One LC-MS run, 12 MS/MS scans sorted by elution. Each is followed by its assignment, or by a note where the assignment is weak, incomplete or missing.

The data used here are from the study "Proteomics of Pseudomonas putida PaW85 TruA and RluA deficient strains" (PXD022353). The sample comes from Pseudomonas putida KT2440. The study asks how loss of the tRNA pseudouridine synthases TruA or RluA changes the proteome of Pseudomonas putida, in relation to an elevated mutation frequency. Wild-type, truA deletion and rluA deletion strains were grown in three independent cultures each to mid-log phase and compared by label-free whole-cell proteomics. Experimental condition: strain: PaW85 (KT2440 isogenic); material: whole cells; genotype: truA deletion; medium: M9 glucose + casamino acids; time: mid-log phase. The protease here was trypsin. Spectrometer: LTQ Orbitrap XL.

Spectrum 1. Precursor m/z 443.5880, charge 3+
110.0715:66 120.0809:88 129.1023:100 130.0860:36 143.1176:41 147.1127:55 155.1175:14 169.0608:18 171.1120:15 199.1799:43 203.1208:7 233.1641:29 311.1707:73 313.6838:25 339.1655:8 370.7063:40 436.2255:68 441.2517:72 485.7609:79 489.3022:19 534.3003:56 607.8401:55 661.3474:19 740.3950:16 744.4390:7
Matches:
#1 IFSVHGVRGEVK at M+1 (confident, 99%)
Molecular formula: C60H98N18O16
Cleavages seen: 6 of 11
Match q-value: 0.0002
Residues whose order the peaks leave open: S3-V4, G6-V7, R8-V11
Peak labels: 147.1127 y1, 744.4390 y7, 441.2517 y8++, 534.3003 y10++, 607.8401 y11++, 740.3950 b7, 370.7063 b7++, 129.1023 y1-H2O, 130.0860 y1-NH3, 233.1641 a2, 110.0715 Imm-H, 120.0809 Imm-F

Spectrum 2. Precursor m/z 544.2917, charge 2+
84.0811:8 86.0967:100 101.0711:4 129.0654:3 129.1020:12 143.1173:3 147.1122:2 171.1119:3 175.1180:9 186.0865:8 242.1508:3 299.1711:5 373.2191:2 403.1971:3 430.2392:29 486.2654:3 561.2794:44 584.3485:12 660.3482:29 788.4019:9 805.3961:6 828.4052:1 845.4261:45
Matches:
#1 AGIGQVMGPTR at M+1 (confident, 99%)
Molecular formula: C45H79N15O14S
Cleavages seen: 8 of 10
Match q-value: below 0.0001
Residues whose order the peaks leave open: A1-G2, P9-T10
Peak labels: 175.1180 y1, 373.2191 y3, 430.2392 y4, 561.2794 y5, 660.3482 y6, 788.4019 y7, 845.4261 y8, 129.0654 b2, 242.1508 b3, 299.1711 b4, 828.4052 y8-NH3, 101.0711 a2, 143.1173 internal GI-CO, 171.1119 internal GI, 186.0865 internal GQ, 86.0967 Imm-L/I

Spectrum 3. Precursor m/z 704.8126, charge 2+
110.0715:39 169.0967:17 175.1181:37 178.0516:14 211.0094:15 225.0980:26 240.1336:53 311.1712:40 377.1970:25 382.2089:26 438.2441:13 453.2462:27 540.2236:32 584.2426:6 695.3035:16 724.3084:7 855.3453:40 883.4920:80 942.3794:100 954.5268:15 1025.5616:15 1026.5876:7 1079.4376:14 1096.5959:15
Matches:
#1 AGLSHSMTMDMAR at M+1 (confident, 99%)
Molecular formula: C55H94N18O19S3
Cleavages seen: 6 of 12
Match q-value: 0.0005
Residues whose order the peaks leave open: A1-S4, T8-D10, M11-A12
Peak labels: 175.1181 y1, 377.1970 y3, 724.3084 y6, 855.3453 y7, 942.3794 y8, 1079.4376 y9, 540.2236 y9++, 311.1712 b4-H2O, 695.3035 prec-H2O++, 225.0980 internal SH, 110.0715 Imm-H

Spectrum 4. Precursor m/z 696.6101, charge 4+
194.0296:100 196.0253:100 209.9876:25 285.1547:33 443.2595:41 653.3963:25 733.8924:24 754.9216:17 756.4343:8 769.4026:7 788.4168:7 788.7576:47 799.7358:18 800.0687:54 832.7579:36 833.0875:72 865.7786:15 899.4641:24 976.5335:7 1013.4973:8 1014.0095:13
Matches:
#1 GQVVGEGKGGNPYAPDRSNPFPLPAQK at M+3 (fairly confident, 85%)
Molecular formula: C123H190N36O38
Cleavages seen: 9 of 26
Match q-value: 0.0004
Residues whose order the peaks leave open: G1-Q2, G5-K8, G9-N11, P12-Y13, P15-F21, P22-L23, P24-K27
Peak labels: 443.2595 y4, 653.3963 y6, 733.8924 y13++, 769.4026 y14++, 899.4641 y16++, 1013.4973 y19++, 799.7358 y23+++, 832.7579 y24+++, 865.7786 y25+++, 285.1547 b3, 800.0687 y23+++ 13C, 833.0875 y24+++ 13C

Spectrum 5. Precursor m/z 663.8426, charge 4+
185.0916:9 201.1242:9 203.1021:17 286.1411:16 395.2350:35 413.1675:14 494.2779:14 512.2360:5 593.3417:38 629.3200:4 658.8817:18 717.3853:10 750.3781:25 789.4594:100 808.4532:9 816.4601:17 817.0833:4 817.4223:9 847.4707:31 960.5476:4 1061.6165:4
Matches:
#1 TTTVYVTHDQIEAMTLGDKVAVMK at M+1 (fairly confident, 90%)
Molecular formula: C115H191N29O38S2
Cleavages seen: 6 of 23
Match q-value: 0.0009
Residues whose order the peaks leave open: T3-V4, Y5-T7, H8-D9, Q10-T15, G17-K24
Peak labels: 847.4707 y8, 960.5476 y9, 817.4223 y15++, 629.3200 y17+++, 750.3781 y20+++, 817.0833 y22+++, 203.1021 b2, 185.0916 b2-H2O, 286.1411 b3-H2O

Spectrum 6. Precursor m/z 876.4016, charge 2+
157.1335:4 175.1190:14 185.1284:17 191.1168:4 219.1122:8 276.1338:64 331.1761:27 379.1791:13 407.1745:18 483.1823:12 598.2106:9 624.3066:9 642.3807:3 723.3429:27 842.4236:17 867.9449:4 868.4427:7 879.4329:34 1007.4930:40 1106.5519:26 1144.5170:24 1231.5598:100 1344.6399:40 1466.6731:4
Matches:
#1 FAGMISSDENTYFLR at M+1 (fairly confident, 90%)
Molecular formula: C78H115N19O25S
Cleavages seen: 6 of 14
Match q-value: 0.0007
Residues whose order the peaks leave open: F1-A2, S7-L14
Peak labels: 175.1190 y1, 1144.5170 y9, 1231.5598 y10, 1344.6399 y11, 219.1122 b2, 276.1338 b3, 407.1745 b4, 191.1168 a2, 379.1791 a4

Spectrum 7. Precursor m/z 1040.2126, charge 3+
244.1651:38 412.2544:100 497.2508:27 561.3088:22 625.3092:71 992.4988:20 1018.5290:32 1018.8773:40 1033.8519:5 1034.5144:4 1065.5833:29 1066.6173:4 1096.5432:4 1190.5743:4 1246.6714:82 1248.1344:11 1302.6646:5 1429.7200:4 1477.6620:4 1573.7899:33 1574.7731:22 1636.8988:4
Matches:
#1 VM(+15.99)IHQPLGGFQGQATDIEIHAQEILNIK at M+2 (tentative, 60%)
Peak labels: 244.1651 y4++, 1636.8988 y14, 1246.6714 y23++, 497.2508 b4, 625.3092 b5, 1096.5432 b10, 561.3088 b5-CH4SO, 1033.8519 prec-NH3+++

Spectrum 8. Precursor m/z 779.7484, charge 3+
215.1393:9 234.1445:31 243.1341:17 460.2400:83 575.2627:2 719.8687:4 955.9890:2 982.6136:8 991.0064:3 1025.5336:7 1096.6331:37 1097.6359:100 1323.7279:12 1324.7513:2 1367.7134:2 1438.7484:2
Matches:
#1 LEIAATWLAGGLDPDKVTFYR at M+1 (fairly confident, 90%)
Molecular formula: C109H166N26O31
Cleavages seen: 5 of 20
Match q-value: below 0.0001
Residues whose order the peaks leave open: L1-E2, A4-L8, G10-D13, P14-R21
Peak labels: 1025.5336 y8, 1367.7134 y12, 1438.7484 y13, 719.8687 y13++, 991.0064 y18++, 243.1341 b2, 215.1393 a2

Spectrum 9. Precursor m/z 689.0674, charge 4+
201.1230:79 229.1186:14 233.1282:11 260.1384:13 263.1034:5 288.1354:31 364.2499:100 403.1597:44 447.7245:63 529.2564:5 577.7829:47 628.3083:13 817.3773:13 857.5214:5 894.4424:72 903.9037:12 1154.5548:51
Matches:
#1 DLGSDIVMIFDEC(+57.02)TPYPAEHDVAR at M+3 (fairly confident, 90%)
Molecular formula: C119H180N30O41S2
Cleavages seen: 5 of 23
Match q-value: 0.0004
Residues whose order the peaks leave open: D1-L2, G3-C13, P17-R24
Peak labels: 894.4424 y8, 447.7245 y8++, 529.2564 y9++, 1154.5548 y10, 577.7829 y10++, 628.3083 y11++, 229.1186 b2, 201.1230 a2, 263.1034 internal FD

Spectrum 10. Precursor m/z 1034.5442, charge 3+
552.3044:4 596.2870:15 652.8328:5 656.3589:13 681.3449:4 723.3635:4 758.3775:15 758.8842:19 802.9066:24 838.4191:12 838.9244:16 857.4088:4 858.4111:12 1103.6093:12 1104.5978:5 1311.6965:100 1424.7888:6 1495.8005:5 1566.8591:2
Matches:
#1 LHHAMMGTAAVAIGTAAAIPGTLVNLAAGGGER at M+2 (tentative, 60%)
Peak labels: 1311.6965 y14, 656.3589 y14++, 1424.7888 y15, 1495.8005 y16, 1566.8591 y17, 596.2870 b12++, 652.8328 b13++, 681.3449 b14++, 802.9066 b17++, 838.4191 b18++, 758.3775 b16-H2O++, 758.8842 b16-H2O++ 13C, 838.9244 b18++ 13C

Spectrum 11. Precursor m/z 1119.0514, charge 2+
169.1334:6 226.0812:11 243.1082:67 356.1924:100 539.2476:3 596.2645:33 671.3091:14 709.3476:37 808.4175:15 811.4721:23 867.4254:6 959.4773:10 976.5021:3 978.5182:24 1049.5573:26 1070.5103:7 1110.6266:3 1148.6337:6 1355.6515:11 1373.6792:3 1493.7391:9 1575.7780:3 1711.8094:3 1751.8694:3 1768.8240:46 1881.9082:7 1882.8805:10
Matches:
#1 NQLLGSMTDEVAGLVLGN(+0.98)NYK (tentative, 55%)
#2 NQLLGSMTDEVAGLVLGNN(+0.98)YK (doubtful, 35%)
Same sequence; the site is what is uncertain.
Peak labels for the first candidate: 539.2476 y4, 596.2645 y5, 709.3476 y6, 808.4175 y7, 978.5182 y9, 1049.5573 y10, 1148.6337 y11, 1493.7391 y14, 1711.8094 y16, 1768.8240 y17, 1881.9082 y18, 243.1082 b2, 356.1924 b3, 226.0812 b2-NH3

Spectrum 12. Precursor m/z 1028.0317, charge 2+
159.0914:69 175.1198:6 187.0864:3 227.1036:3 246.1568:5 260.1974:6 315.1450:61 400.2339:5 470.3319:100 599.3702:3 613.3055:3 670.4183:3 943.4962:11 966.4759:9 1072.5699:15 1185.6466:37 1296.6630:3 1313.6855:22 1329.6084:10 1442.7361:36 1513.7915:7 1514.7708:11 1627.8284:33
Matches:
#1 AGWINAEQLEC(+57.02)LAQ(+0.98)PLLK (confident, 99%)
Molecular formula: C92H147N23O28S
Cleavages seen: 10 of 17
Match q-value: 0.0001
Residues whose order the peaks leave open: A1-W3, E7-Q8, E10-L12, P15-L16, L17-K18
Peak labels: 260.1974 y2, 470.3319 y4, 599.3702 y5, 670.4183 y6, 1072.5699 y9, 1185.6466 y10, 1442.7361 y12, 1513.7915 y13, 1627.8284 y14, 315.1450 b3, 613.3055 b6, 1296.6630 y11-NH3, 966.4759 b9-NH3, 227.1036 internal Q(+0.98)P, 159.0914 Imm-W